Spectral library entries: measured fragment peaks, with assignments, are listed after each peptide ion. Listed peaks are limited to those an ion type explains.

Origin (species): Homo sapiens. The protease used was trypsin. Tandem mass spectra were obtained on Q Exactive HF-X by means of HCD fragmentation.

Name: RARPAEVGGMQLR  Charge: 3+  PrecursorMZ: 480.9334
101.07 244 (immonium Q)
102.06 328 (immonium E)
104.05 181 (immonium M)
112.09 160 (immonium R-NH3)
158.09 238 (y1-NH3)
175.12 946 (y1)
192.63 253 (b3++)
232.64 137 (b4-NH3++)
271.18 135 (y2-NH3)
341.19 535 (b6++)
367.22 272 (b3-NH3)
416.26 135 (y3)
447.75 205 (b9++)
474.93 133 (prec-H2O+++)
475.26 937 (prec-NH3+++)
513.27 497 (b10++)
535.31 253 (b5-NH3)
568.79 126 (b11-NH3++)
577.30 996 (b11++)
604.32 194 (y5)
633.84 162 (b12++)
642.85 314 (y12++)
661.34 999 (y6)
664.35 513 (b6-NH3)
760.41 429 (y7)
1057.55 128 (y10)
Posterior probability: 99%